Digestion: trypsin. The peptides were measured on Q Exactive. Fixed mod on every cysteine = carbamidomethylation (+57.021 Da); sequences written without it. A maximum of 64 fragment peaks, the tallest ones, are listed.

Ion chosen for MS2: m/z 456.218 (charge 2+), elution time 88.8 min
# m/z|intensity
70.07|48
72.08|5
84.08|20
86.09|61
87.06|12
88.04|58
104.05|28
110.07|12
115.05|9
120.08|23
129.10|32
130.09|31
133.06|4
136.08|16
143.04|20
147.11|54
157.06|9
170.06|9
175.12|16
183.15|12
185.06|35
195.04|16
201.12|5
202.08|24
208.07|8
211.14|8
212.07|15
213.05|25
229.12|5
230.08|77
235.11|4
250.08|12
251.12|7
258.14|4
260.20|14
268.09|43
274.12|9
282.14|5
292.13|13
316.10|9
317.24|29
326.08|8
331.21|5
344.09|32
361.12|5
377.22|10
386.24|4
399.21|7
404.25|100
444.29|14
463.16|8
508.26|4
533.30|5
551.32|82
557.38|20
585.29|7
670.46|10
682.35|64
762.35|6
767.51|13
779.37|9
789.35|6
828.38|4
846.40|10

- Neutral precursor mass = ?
  The expression (m/z − 1.00728) × 2 evaluates to 910.421 Da.

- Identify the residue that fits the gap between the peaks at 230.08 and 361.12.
  For a gap of 131.04, the match is methionine (M), with residue mass 131.04.

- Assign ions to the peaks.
  404.25 → y4
551.32 → y5
230.08 → b2
682.35 → y6
88.04 → a1
147.11 → y1
344.09 → b3-17
129.10 → y1-18
130.09 → y1-17
104.05 → immonium M
213.05 → b2-17
202.08 → a2
120.08 → immonium F
84.08 → immonium K-17
212.07 → b2-18
260.20 → y2
292.13 → FSG internal
87.06 → immonium N
274.12 → FSG-18 internal
779.37 → y7-17
361.12 → b3
258.14 → SGL internal
235.11 → FS internal
386.24 → y4-18

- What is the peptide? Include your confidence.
  1) DNMFSGLK (99%)

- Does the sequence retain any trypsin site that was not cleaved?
  Zero.

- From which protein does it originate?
  Glucose-6-phosphate isomerase (Gpi, Q6P6V0), residues 82 to 89.

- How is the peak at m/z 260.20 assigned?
  m/z 260.20 is identified as y2, representing the last 2 residues (LK), charge 1+.